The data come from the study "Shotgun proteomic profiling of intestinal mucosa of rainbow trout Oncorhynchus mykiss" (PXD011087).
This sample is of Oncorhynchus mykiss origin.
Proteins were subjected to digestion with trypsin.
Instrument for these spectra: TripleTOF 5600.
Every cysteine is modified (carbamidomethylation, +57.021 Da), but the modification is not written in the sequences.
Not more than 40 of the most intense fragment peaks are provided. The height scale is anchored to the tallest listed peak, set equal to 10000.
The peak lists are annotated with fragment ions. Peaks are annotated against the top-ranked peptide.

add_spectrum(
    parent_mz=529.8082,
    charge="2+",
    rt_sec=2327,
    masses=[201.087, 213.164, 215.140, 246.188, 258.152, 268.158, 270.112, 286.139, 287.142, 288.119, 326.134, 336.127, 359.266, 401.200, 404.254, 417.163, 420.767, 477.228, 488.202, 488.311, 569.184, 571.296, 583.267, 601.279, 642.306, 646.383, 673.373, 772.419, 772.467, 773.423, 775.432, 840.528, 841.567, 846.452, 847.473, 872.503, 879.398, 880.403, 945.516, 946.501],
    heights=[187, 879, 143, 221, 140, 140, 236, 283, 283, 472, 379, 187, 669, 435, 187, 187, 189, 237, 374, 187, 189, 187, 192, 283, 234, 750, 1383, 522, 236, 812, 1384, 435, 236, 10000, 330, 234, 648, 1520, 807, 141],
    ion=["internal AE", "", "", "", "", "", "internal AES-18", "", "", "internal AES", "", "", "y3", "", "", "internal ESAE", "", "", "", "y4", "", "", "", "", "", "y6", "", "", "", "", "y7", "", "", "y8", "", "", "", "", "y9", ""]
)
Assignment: LVAESAELVK, probability 99%
PTMs: none
Elemental formula: C47H83N11O16
Precursor mass error: -0.1 ppm
Intensity explained: 56%
Bond coverage: 6 of 9
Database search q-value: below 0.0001